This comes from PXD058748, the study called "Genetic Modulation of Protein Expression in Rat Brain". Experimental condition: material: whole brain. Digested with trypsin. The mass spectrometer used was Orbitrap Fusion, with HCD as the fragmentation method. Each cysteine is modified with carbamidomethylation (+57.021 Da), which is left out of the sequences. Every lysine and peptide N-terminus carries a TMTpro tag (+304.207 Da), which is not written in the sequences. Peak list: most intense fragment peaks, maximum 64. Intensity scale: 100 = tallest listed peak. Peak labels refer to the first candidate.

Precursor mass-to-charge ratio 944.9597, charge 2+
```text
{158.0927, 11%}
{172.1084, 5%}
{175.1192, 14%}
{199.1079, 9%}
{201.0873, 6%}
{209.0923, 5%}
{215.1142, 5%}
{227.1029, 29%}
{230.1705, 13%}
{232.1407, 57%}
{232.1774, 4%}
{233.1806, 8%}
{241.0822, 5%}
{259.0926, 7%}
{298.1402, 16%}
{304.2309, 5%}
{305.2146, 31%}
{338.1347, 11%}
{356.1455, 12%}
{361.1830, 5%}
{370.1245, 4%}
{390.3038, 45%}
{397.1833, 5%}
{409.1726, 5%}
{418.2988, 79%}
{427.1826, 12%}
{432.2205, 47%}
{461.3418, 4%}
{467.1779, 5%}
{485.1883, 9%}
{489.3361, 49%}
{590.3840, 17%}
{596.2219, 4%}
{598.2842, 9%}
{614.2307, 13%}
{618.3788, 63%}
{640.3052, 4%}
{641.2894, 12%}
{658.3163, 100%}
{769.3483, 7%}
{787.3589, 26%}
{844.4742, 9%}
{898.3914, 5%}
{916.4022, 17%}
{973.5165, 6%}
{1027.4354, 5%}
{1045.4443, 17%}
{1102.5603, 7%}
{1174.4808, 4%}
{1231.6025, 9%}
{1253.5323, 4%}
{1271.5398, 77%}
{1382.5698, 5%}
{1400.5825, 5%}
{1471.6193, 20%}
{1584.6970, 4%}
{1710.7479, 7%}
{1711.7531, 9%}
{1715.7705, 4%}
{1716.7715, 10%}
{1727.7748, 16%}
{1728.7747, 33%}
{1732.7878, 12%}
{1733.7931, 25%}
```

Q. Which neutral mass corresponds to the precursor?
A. Subtract 1.00728 from the m/z and multiply the result by 2: 1887.905 Da.

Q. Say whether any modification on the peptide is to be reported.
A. No.

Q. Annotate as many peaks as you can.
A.
158.0927 y1-NH3
175.1192 y1
199.1079 EP-CO internal
201.0873 AE internal
209.0923 EP-H2O internal
215.1142 y2-NH3
227.1029 EP internal
232.1407 y2
241.0822 EE-H2O internal
259.0926 EE internal
298.1402 AEP internal
305.2146 cleaved tag
338.1347 EPE-H2O internal
356.1455 EPE internal
361.1830 y3
390.3038 a1
418.2988 b1
427.1826 AEPE internal
432.2205 y4
461.3418 a2
485.1883 EPEE internal
489.3361 b2
590.3840 a3
614.2307 PEEEE internal
618.3788 b3
640.3052 y6-H2O
641.2894 y6-NH3
658.3163 y6
769.3483 y7-H2O
787.3589 y7
844.4742 b5
898.3914 y8-H2O
916.4022 y8
973.5165 b6
1027.4354 y9-H2O
1045.4443 y9
1102.5603 b7
1174.4808 y10
1231.6025 b8
1253.5323 y11-H2O
1271.5398 y11
1382.5698 y12-H2O
1400.5825 y12
1471.6193 y13

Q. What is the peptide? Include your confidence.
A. LAEPEEEEPEAEGR
Probability: 0.99

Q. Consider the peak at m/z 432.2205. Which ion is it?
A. The annotation at m/z 432.2205 is y4, which stands for the last 4 residues (AEGR), charge 1+.

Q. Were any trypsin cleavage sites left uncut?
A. None present.